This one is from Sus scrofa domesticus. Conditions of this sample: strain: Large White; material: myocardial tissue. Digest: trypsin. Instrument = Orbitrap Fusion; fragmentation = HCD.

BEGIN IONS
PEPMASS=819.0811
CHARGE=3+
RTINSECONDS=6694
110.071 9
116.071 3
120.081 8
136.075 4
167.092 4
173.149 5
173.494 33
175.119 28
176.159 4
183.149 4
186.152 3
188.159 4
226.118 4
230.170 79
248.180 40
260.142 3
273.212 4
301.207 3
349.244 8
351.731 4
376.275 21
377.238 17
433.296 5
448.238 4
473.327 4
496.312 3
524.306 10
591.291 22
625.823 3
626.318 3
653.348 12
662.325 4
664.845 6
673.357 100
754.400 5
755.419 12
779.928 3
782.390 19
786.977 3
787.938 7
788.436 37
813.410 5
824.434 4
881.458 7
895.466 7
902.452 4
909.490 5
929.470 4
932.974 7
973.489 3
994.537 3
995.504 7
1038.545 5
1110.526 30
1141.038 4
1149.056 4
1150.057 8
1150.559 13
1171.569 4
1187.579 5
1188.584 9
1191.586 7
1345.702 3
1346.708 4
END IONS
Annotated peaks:
| m/z | ion |
|---|---|
| 136.08 | imm(Y) |
| 175.12 | y1 |
| 230.17 | cleaved tag |
| 813.41 | prec-NH3 3+ |
| 824.43 | b6 |
| 895.47 | b7 |
| 909.49 | y10-CH4SO |
| 973.49 | y10 |
| 994.54 | b8 |
Rank 1: [+229.1629]-SGSYTVAVM[+15.9949]NVGAPAAGM[+15.9949]NAAVR, tentative
Measured neutral mass: 2454.221 Da